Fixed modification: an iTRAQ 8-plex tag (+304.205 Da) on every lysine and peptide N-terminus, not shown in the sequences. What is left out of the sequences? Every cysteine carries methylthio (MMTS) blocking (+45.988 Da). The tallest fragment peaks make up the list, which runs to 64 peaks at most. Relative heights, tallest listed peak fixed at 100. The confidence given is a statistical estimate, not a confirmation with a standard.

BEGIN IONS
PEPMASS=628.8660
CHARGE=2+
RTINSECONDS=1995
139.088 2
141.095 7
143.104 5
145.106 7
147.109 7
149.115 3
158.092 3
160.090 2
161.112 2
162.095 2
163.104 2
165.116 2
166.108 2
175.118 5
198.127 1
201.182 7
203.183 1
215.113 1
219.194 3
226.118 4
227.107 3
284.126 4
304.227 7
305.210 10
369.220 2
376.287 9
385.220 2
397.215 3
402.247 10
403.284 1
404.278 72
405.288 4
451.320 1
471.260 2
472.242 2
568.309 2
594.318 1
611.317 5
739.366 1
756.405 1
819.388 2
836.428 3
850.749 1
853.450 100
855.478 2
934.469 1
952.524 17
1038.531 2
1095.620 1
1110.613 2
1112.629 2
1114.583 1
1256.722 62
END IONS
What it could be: {"VPQPEGLGR": "highly likely, 95%"}
PTMs: only the fixed ones; Precursor mass error: -1.3 ppm; Protein's organism: Homo sapiens
Fragment ions: y1-NH3 at 158.092, y1 at 175.118, y2-NH3 at 215.113, int PQ at 226.118, tag ion at 305.210, a1 at 376.287, y4-NH3 at 385.220, y4 at 402.247, b1 at 404.278, y6-NH3 at 611.317, y7-NH3 at 739.366, y7 at 756.405, y8-NH3 at 836.428, y8 at 853.450, b5 at 855.478, prec at 1256.722

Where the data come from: The biological source of the sample is Homo sapiens. Experimental condition: strain: Calu-3; material: cells. Protein cleavage by trypsin. MS/MS acquired on TripleTOF 5600.